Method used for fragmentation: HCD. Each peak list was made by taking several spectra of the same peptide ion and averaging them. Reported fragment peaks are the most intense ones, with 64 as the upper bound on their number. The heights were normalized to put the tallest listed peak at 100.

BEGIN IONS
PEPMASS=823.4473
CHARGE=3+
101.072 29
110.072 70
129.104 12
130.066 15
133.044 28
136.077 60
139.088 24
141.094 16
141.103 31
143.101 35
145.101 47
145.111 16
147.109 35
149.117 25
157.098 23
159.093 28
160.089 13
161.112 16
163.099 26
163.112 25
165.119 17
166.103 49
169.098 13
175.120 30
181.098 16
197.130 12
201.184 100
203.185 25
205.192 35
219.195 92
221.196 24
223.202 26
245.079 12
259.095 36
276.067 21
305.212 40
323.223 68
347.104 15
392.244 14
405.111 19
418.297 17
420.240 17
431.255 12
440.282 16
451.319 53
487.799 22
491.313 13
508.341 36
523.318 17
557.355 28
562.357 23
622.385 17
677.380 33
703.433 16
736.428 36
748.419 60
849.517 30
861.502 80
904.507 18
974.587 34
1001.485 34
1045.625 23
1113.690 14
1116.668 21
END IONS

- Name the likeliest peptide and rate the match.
  [+304.2054]-SVAN[+0.9840]AIIAAC[+57.0215]DEVLNNGK[+304.2054] (99%)

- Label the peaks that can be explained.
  {"451.32": "y1", "508.34": "y2", "622.39": "y3", "736.43": "y4", "849.52": "y5", "392.24": "b1", "491.31": "b2", "562.36": "b3", "677.38": "b4", "748.42": "b5", "861.50": "b6", "974.59": "b7", "1045.63": "b8", "1116.67": "b9", "347.10": "internal AC[+57.0215]D", "405.11": "internal C[+57.0215]DE", "133.04": "imm C(cam)", "305.21": "tag ion"}

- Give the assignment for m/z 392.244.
  m/z 392.244 is b1: the first residue (S), charge 1+.

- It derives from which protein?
  Aspartate ammonia-lyase (aspA, P0AC38), residues 71 to 88.

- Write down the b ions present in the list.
  b1, b2, b3, b4, b5, b6, b7, b8 and b9.

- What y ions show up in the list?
  y1, y2, y3, y4 and y5.